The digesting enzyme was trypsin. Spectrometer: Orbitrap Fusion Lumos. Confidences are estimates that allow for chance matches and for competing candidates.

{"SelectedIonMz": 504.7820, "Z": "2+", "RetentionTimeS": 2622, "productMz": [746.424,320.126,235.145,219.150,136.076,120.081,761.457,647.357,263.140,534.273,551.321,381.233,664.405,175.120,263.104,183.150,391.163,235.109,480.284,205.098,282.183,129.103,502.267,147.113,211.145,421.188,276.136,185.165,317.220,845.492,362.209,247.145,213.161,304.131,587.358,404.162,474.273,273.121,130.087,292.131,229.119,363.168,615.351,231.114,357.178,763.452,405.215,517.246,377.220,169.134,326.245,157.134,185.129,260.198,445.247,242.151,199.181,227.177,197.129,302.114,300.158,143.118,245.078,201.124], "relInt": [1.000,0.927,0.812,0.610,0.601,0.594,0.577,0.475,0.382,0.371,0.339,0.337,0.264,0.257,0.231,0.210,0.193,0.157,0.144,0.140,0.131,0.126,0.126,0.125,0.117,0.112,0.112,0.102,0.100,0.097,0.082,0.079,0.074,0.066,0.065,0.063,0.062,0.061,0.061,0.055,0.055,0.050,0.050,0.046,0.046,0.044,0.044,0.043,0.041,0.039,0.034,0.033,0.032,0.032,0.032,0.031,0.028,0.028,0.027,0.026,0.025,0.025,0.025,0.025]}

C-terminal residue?
The residue is arginine (R).

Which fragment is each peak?
175.120 (y1), 421.188 (y3), 534.273 (y4), 647.357 (y5), 746.424 (y6), 845.492 (y7), 263.140 (b2), 362.209 (b3), 273.121 (y2-NH3), 404.162 (y3-NH3), 517.246 (y4-NH3), 235.145 (a2), 326.245 (internal VIL), 136.076 (immonium Y)

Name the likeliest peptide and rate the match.
YVVILMDR
Estimated confidence: secure

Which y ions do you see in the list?
y1, y3, y4, y5, y6 and y7.